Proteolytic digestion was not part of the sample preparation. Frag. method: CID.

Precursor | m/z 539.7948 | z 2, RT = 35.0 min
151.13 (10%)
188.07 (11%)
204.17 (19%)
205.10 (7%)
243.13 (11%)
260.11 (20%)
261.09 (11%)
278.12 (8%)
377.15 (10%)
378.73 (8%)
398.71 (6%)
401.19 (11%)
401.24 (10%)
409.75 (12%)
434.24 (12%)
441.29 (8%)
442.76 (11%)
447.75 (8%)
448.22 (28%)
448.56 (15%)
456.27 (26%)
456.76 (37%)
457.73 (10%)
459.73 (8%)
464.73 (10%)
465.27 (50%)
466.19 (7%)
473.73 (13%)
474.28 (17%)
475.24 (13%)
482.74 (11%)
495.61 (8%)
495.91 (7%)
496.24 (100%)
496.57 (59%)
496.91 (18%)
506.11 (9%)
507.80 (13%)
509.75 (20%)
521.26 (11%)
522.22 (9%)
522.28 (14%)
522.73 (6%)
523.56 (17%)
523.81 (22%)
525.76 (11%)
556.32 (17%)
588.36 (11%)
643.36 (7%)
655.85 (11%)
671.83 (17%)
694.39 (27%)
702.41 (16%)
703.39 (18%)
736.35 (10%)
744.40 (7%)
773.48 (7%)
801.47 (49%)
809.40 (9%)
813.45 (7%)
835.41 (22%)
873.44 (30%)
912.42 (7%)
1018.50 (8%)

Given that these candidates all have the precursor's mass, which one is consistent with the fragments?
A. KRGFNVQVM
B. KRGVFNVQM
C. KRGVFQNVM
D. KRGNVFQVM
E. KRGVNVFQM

B - KRGVFNVQM. A count of matched b and y ions gives 2 for A, 7 for B, 3 for C, 3 for D and 5 for E.

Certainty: 99%
Matched peaks: y2-H2O = 260.11; y2-NH3 = 261.09; y2 = 278.12; b7++ = 401.24; b4 = 441.29; b8-H2O++ = 456.27; b8-NH3++ = 456.76; b8++ = 465.27; b5 = 588.36; b6 = 702.41; a7 = 773.48; b7 = 801.47